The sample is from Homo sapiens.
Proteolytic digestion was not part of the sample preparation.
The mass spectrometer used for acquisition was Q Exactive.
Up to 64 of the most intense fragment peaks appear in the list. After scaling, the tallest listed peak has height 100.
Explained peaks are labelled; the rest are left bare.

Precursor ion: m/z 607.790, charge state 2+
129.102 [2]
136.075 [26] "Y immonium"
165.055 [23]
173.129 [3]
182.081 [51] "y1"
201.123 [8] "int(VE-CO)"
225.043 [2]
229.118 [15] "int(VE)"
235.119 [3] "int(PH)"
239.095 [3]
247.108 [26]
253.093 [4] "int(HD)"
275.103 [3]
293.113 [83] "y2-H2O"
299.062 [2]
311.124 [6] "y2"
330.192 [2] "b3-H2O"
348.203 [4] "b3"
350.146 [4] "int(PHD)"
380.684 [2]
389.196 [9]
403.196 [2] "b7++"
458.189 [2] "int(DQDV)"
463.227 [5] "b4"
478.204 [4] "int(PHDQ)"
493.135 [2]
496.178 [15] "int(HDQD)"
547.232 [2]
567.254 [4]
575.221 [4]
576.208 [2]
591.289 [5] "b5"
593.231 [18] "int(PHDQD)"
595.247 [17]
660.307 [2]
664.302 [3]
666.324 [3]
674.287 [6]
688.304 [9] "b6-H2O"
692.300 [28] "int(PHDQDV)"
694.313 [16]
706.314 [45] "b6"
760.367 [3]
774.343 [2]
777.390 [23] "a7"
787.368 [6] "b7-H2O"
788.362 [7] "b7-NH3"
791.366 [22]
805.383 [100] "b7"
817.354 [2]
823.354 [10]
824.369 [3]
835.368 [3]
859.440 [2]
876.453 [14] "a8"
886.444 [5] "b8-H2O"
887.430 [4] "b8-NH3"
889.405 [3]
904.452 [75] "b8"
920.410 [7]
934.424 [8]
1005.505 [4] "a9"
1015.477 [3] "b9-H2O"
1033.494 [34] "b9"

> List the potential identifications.
LPHDQDVVEY, probability 99%

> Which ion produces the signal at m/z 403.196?
The annotation at m/z 403.196 is b7++, which stands for the first 7 residues (LPHDQDV), charge 2+.

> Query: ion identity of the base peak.
The peak at m/z 805.383 is b7: the first 7 residues (LPHDQDV), charge 1+.

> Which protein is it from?
UDP-glucose:glycoprotein glucosyltransferase 1 (UGGT1, Q9NYU2), residues 675 to 684.

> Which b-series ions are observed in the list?
b3, b4, b5, b6, b7, b8 and b9.